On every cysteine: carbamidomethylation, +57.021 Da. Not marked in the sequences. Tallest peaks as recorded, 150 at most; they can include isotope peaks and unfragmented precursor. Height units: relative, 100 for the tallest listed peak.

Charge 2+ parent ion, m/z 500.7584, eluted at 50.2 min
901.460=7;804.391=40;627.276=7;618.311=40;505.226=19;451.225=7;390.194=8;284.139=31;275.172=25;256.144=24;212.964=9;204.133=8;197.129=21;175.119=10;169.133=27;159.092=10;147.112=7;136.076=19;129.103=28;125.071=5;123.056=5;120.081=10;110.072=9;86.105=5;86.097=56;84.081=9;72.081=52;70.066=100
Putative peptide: VPWIDDAGK
Match probability: 99%
Modified residues: none | Share of listed intensity explained: 85% | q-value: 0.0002 | Order not shown by the fragments: none
Annotation: 147.112 (y(1)) | 204.133 (y(2)) | 275.172 (y(3)) | 505.226 (y(5)) | 618.311 (y(6)) | 804.391 (y(7)) | 451.225 (y(8)++) | 197.129 (b(2)) | 129.103 (y(1)-H2O) | 169.133 (a(2)) | 256.144 (int PW-CO) | 284.139 (int PW) | 627.276 (int PWIDD) | 70.066 (imm. P) | 72.081 (imm. V) | 84.081 (imm. K-NH3) | 86.097 (imm. L/I) | 159.092 (imm. W)

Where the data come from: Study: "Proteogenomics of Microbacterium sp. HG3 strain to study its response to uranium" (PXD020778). Taxon: Microbacterium sp. Digestion: trypsin. Mass spectrometer used: Q Exactive HF.